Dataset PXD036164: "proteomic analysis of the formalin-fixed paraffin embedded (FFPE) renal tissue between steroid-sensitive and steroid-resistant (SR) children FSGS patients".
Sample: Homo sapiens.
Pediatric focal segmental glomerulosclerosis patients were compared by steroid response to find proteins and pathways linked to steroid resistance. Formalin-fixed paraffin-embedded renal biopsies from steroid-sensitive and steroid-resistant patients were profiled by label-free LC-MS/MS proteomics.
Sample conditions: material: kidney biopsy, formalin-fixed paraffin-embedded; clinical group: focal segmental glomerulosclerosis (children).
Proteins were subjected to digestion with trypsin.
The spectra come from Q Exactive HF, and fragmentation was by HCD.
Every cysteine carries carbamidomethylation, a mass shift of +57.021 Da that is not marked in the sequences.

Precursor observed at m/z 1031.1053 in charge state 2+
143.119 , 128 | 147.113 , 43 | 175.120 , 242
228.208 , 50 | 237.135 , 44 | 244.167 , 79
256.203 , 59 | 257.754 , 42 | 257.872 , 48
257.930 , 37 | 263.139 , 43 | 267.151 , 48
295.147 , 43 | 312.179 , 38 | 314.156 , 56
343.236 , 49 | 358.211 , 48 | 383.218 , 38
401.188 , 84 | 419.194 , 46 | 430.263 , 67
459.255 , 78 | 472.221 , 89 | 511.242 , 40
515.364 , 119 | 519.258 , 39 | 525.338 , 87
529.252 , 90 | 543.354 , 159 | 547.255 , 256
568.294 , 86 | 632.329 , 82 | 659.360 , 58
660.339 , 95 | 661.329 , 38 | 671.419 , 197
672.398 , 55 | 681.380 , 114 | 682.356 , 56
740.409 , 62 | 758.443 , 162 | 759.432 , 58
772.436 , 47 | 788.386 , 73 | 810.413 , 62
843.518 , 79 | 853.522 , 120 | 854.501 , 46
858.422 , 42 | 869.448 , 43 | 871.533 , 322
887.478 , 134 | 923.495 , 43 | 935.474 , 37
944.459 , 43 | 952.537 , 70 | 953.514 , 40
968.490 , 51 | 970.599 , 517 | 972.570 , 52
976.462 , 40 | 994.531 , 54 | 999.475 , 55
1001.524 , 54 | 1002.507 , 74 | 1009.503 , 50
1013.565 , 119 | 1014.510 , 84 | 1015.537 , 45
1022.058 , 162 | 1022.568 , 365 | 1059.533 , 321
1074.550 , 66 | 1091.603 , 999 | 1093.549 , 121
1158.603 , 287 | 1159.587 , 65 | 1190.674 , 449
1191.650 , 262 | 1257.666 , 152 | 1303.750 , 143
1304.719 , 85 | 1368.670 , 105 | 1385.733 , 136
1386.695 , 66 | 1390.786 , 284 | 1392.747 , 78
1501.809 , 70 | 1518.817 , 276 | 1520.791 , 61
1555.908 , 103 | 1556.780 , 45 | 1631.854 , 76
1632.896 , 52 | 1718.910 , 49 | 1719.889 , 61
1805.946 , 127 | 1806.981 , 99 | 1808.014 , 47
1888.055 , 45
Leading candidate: K(me)ISSIQSIVPALEIANAHR
Certainty: 0.90
Chemical formula: C91H157N27O27 | Monoisotopic mass: 2060.1742 Da | Bonds covered: 16 of 18 | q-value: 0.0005 | Neutral mass: 2060.196 Da | Stretches of unproven order: K1-I2, A15-N16
Peak labels: 175.120 -> y1; 228.208 -> a2; 256.203 -> b2; 295.147 -> y2-NH3; 312.179 -> y2; 343.236 -> b3; 383.218 -> y3; 430.263 -> b4; 525.338 -> b5-H2O; 543.354 -> b5; 568.294 -> y5; 671.419 -> b6; 681.380 -> y6; 758.443 -> b7; 810.413 -> y7; 853.522 -> b8-H2O; 854.501 -> b8-NH3; 871.533 -> b8; 923.495 -> y8; 970.599 -> b9; 994.531 -> y9; 1022.568 -> prec-NH3++; 1091.603 -> y10; 1190.674 -> y11; 1303.750 -> y12; 1390.786 -> y13; 1501.809 -> y14-NH3; 1518.817 -> y14